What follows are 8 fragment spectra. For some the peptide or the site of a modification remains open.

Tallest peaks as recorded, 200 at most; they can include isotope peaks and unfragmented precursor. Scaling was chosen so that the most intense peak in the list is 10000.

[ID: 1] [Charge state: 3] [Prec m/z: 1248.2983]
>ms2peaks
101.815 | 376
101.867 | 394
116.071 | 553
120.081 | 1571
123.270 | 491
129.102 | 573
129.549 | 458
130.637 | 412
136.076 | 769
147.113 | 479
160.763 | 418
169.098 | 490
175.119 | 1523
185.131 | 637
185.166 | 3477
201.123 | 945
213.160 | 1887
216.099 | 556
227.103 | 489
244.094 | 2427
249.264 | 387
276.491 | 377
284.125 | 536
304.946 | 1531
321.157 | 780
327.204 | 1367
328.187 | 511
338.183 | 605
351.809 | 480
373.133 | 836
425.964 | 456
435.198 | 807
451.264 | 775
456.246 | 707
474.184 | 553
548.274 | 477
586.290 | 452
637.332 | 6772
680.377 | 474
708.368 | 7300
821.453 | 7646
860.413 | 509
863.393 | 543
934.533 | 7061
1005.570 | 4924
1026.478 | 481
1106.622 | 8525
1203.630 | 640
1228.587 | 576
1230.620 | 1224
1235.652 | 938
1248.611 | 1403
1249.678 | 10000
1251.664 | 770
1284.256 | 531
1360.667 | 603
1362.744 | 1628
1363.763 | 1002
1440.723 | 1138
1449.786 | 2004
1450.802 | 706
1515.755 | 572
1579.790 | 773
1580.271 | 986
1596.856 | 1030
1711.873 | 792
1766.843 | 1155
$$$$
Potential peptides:
1) IVNEETNEELIRYDLAEDFSIE[Methyl]TAIIAGELYR	75%
2) another sequence or form	25%
Identified fragments: 175.119: y1 | 338.183: y2 | 451.264: y3 | 637.332: y5 | 708.368: y6 | 821.453: y7 | 934.533: y8 | 1005.570: y9 | 1106.622: y10 | 1362.744: y12 | 1449.786: y13 | 1596.856: y14 | 1711.873: y15 | 1579.790: y27^2 | 213.160: b2 | 327.204: b3 | 456.246: b4 | 1440.723: b12 | 321.157: y2-NH3 | 1360.667: b23-H2O^2 | 185.166: a2 | 201.123: int. SI | 216.099: int. TN | 244.094: int. NE | 373.133: int. NEE | 435.198: int. RYD | 474.184: int. NEET | 120.081: imm F | 136.076: imm Y

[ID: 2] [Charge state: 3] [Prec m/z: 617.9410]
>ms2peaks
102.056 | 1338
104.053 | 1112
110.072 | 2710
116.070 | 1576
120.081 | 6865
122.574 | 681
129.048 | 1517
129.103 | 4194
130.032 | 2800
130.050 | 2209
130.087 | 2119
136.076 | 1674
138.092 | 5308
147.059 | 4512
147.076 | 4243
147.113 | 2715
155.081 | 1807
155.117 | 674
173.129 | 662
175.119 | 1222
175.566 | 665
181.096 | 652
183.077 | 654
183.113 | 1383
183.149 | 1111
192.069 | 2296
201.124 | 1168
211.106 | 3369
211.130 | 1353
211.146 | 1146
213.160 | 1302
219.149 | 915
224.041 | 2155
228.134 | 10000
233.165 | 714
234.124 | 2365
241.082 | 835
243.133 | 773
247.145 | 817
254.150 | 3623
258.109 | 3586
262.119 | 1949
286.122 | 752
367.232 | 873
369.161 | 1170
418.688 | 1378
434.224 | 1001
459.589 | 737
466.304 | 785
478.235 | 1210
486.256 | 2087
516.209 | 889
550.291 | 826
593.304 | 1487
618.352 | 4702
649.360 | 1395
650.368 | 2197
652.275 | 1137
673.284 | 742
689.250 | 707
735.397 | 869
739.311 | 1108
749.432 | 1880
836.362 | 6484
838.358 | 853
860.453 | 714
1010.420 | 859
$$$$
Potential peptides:
1) LNVPGMTEC[+71.0371]PSC[+71.0371]GE[+14.0157]MK	35%
2) another sequence or form	65%
Identified fragments: 147.113: y1 | 211.106: y3^2 | 478.235: y4 | 652.275: y5 | 739.311: y6 | 836.362: y7 | 418.688: y7^2 | 1010.420: y8 | 228.134: b2 | 129.103: y1-H2O | 130.087: y1-NH3 | 254.150: int. VPG | 286.122: int. PGM | 516.209: int. PGMTE | 102.056: imm E | 104.053: imm M

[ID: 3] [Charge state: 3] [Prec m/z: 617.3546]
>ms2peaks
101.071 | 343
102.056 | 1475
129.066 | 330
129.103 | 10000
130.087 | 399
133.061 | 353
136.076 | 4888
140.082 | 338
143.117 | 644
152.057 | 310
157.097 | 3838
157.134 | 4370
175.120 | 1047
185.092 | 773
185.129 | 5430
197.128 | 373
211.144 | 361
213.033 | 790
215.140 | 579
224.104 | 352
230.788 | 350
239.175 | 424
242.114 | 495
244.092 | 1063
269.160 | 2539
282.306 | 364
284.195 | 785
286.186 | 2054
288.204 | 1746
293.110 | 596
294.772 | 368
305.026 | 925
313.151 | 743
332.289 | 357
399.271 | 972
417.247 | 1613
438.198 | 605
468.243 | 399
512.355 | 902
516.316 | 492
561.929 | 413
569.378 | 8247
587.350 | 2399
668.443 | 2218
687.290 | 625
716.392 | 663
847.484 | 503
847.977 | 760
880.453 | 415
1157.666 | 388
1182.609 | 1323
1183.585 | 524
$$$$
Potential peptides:
1) GVDQIRPLSSEVGLLPR[Methyl]	30%
2) another sequence or form	70%
Identified fragments: 286.186: y2 | 399.271: y3 | 512.355: y4 | 569.378: y5 | 668.443: y6 | 847.484: y15^2 | 157.097: b2 | 1182.609: b11 | 269.160: y2-NH3 | 129.103: a2 | 211.144: int. PL | 244.092: int. DQ | 284.195: int. GLL | 101.071: imm Q | 102.056: imm E

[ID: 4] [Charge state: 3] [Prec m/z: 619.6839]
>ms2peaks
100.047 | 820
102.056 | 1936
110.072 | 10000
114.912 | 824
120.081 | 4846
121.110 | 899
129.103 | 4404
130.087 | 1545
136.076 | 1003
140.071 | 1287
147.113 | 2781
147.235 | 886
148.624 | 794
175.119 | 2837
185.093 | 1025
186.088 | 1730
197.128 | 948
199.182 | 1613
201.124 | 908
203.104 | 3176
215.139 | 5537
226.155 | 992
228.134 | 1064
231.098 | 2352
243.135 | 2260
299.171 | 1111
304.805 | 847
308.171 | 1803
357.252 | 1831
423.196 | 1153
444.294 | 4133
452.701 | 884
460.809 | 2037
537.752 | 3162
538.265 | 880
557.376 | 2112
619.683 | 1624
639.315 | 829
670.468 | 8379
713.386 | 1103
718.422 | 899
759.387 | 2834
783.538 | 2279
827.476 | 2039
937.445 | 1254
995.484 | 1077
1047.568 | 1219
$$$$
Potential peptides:
1) LGHNN[Deamidated]IGTEHILLGLVR	45%
2) LGHN[Deamidated]NIGTEHILLGLVR	45%
The site of the modification is ambiguous.
Identified fragments (first sequence): 175.119: y1 | 444.294: y4 | 557.376: y5 | 670.468: y6 | 783.538: y7 | 460.809: y8^2 | 718.422: y13^2 | 308.171: b3 | 937.445: b9 | 537.752: b10^2 | 619.683: parent^3 | 102.056: imm E | 110.072: imm H

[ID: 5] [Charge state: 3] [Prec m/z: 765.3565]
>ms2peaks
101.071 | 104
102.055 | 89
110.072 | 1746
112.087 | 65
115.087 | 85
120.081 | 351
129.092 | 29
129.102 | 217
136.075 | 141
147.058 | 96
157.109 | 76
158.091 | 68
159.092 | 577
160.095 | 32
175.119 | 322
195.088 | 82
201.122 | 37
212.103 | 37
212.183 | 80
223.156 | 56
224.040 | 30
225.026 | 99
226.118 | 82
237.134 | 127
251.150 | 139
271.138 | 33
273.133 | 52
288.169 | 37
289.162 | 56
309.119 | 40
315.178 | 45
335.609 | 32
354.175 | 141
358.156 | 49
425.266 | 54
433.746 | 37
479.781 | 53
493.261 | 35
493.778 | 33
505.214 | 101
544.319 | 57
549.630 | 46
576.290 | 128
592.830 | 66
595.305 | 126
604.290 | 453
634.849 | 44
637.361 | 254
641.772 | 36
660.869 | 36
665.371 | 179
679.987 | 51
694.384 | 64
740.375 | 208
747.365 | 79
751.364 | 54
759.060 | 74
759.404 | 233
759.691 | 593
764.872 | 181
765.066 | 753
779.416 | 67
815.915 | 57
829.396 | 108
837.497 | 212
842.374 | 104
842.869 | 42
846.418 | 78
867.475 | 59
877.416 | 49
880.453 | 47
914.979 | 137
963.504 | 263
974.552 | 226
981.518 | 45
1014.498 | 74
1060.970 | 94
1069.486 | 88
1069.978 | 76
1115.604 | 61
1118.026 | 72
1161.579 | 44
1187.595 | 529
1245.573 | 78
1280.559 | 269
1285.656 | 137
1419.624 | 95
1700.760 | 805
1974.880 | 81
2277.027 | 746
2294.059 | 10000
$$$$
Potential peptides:
1) RYGFIYVDRDNEGN[Deamidated]GTFNR	50%
2) another sequence or form	50%
Identified fragments: 175.119: y1 | 289.162: y2 | 505.214: y9^2 | 1280.559: y11 | 1974.880: y17 | 1069.486: y18^2 | 1014.498: b8 | 1700.760: b14 | 157.109: y1-H2O | 158.091: y1-NH3 | 576.290: y5-H2O | 1060.970: y18-NH3^2 | 842.374: b14-NH3^2 | 759.691: parent-NH3^3 | 2294.059: parent | 102.055: imm E | 112.087: imm R-NH3 | 120.081: imm F | 136.075: imm Y | 842.869: b14-NH3^2 13C | 1069.978: y18^2 13C

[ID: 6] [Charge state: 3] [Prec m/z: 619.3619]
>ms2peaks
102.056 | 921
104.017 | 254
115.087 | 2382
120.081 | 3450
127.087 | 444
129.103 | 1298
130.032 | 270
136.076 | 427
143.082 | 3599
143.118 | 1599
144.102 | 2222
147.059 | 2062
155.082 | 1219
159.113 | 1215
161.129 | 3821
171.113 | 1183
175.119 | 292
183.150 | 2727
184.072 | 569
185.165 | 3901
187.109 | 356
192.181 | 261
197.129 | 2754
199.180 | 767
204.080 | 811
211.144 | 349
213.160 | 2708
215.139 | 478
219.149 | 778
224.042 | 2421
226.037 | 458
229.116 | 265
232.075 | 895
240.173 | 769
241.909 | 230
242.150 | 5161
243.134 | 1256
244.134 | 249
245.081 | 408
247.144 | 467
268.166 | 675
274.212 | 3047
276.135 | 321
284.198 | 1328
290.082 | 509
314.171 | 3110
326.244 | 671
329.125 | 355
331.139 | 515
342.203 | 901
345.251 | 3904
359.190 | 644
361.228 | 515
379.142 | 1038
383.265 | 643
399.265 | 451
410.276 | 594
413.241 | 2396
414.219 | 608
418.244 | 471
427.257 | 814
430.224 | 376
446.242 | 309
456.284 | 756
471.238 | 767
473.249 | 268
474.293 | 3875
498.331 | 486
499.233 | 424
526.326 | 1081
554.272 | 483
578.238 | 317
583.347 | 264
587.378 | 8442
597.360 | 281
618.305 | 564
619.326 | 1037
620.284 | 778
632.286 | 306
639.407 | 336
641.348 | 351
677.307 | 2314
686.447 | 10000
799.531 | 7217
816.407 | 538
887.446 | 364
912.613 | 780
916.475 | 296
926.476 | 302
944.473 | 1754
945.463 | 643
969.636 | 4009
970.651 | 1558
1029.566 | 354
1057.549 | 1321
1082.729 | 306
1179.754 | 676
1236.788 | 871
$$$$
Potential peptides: unidentified

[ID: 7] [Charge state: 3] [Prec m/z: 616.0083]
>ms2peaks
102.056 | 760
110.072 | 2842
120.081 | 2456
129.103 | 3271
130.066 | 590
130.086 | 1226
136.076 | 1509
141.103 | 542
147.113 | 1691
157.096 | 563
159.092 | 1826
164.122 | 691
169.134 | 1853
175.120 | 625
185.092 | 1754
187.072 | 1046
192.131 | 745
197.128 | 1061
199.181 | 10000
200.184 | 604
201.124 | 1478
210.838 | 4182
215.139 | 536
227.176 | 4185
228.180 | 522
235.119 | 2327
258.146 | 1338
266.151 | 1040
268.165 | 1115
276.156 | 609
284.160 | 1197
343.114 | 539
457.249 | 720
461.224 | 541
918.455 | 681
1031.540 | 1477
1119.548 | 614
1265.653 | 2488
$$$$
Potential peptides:
1) LLSPVAPHLAE[Methyl]ELWEK	20%
2) LLSPVAPHLAEE[Methyl]LWEK	20%
3) another sequence or form	60%
The site of the modification is ambiguous.
Identified fragments (first sequence): 147.113: y1 | 276.156: y2 | 918.455: y7 | 1031.540: y8 | 1265.653: y10 | 227.176: b2 | 129.103: y1-H2O | 130.086: y1-NH3 | 258.146: y2-H2O | 130.066: y2-NH3^2 | 199.181: a2 | 157.096: int. SP-CO | 169.134: int. PV-CO | 185.092: int. SP | 197.128: int. PV | 201.124: int. LS | 235.119: int. PH | 266.151: int. SPV-H2O | 268.165: int. PVA | 284.160: int. SPV | 102.056: imm E | 110.072: imm H | 159.092: imm W | 200.184: a2 13C | 228.180: b2 13C

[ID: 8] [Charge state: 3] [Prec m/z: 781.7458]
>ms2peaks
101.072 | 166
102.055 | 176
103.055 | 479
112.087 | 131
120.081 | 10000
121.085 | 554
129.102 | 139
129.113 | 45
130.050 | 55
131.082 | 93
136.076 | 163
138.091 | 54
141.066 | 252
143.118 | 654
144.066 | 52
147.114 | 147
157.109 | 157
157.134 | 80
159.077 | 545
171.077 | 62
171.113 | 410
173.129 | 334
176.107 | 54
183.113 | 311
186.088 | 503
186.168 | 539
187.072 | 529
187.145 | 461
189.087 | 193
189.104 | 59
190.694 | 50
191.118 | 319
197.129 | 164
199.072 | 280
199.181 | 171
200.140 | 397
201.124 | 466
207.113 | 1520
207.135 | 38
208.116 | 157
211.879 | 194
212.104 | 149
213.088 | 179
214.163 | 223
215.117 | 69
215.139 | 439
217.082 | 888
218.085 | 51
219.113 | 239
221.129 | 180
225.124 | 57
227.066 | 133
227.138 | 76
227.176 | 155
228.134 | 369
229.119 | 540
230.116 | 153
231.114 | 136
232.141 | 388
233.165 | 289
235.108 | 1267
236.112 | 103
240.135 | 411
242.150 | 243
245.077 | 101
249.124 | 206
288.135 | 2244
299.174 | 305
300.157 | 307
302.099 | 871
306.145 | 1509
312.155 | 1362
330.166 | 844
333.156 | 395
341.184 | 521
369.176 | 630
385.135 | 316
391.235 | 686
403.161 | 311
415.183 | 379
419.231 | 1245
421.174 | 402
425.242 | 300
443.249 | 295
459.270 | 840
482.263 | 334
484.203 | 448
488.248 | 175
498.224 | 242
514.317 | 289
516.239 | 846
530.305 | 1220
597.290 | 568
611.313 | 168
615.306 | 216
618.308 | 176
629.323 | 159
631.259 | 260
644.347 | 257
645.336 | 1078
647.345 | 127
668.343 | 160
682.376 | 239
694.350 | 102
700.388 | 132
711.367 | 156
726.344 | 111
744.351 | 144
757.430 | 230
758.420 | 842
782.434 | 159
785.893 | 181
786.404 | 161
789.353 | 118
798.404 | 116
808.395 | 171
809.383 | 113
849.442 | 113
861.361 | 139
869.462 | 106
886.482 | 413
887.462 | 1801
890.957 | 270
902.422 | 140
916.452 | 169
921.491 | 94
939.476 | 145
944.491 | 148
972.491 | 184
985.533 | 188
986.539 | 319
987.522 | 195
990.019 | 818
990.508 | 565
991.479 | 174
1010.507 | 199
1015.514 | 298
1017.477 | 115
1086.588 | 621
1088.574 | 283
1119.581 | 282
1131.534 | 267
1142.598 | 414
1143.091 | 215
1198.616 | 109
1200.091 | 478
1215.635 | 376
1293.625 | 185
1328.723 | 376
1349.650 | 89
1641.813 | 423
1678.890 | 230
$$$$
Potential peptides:
1) GTFIIDPDGVIQTVEIN[Deamidated]AGGIGR	40%
2) another sequence or form	60%
Identified fragments: 232.141: y2 | 459.270: y5 | 530.305: y6 | 645.336: y7 | 758.420: y8 | 887.462: y9 | 986.539: y10 | 1215.635: y12 | 1328.723: y13 | 159.077: b2 | 306.145: b3 | 419.231: b4 | 647.345: b6 | 916.452: b9 | 1015.514: b10 | 157.109: y1-H2O | 215.117: y2-NH3 | 869.462: y9-H2O | 1198.616: y12-NH3 | 1678.890: y17-H2O | 141.066: b2-H2O | 288.135: b3-H2O | 131.082: a2 | 391.235: a4 | 987.522: a10 | 143.118: int. GI-CO | 171.113: int. GI | 173.129: int. TV-CO | 183.113: int. TV-H2O | 186.088: int. AGG | 187.072: int. N[Deamidated]A | 199.181: int. II-CO | 201.124: int. TV | 212.104: int. QT-H2O | 213.088: int. DP | 221.129: int. TF-CO | 227.176: int. II | 228.134: int. GGI | 229.119: int. ID | 230.116: int. QT | 231.114: int. TF-H2O | 242.150: int. IQ | 249.124: int. TF | 299.174: int. AGGI | 300.157: int. IN[Deamidated]A | 312.155: int. TVE-H2O | 330.166: int. TVE | 369.176: int. PDGV | 385.135: int. DPDG | 443.249: int. TVEI | 482.263: int. PDGVI | 101.072: imm Q | 102.055: imm E | 112.087: imm R-NH3 | 120.081: imm F | 129.113: imm R | 121.085: imm F 13C

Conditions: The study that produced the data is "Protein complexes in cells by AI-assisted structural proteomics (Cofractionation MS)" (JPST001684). The sample was prepared from Bacillus subtilis subsp. subtilis str. 168. The study maps protein–protein interactions in Bacillus subtilis by combining in-cell crosslinking MS, co-fractionation MS and AlphaFold-Multimer structure prediction. In this co-fractionation dataset, lysates of cells crosslinked in vivo with DSSO and of untreated cells (three replicates each) were separated by size exclusion chromatography and fractions analysed by label-free LC-MS/MS to compare co-elution profiles. Proteolysis was carried out with trypsin. For these measurements the instrument was Q Exactive.